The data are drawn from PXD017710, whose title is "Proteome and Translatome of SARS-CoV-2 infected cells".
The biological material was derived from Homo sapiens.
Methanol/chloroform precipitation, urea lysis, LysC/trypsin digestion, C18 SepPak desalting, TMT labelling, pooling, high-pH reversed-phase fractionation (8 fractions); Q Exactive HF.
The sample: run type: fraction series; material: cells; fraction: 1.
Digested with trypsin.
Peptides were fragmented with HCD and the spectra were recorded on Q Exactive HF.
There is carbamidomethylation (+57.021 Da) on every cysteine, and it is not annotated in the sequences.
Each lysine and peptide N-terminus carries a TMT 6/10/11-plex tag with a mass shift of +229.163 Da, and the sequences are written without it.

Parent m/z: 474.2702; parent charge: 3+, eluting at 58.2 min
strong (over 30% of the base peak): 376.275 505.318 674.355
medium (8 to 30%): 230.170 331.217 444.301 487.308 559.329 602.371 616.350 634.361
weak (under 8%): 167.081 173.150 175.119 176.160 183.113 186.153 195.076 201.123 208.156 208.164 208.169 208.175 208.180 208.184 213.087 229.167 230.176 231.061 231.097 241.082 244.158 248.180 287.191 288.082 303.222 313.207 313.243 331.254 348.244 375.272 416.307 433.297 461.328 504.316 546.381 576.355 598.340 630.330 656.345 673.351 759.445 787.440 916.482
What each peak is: 376.275 -> y1 +K; 505.318 -> y2 +E; 634.361 -> y3 +E; 331.217 -> b1 +T; 444.301 -> b2 +I; 559.329 -> b3 +D; 674.355 -> b4 +D; 787.440 -> b5 +L; 916.482 -> b6 +E; 487.308 -> y2-H2O; 244.158 -> y2-H2O++; 616.350 -> y3-H2O; 656.345 -> b4-H2O; 303.222 -> a1; 416.307 -> a2; 759.445 -> a5; 231.061 -> int(DD); 230.170 -> whole tag
Sequence: TIDDLEEK (confidence 99%)
Formula: C56[13C]8H107N11[15N]2O22 | Precursor mass error: +1.8 ppm | Share of listed intensity explained: 81% | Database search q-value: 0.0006 | Protein: Tropomyosin alpha-4 chain (TPM4, P67936) | Organism: Homo sapiens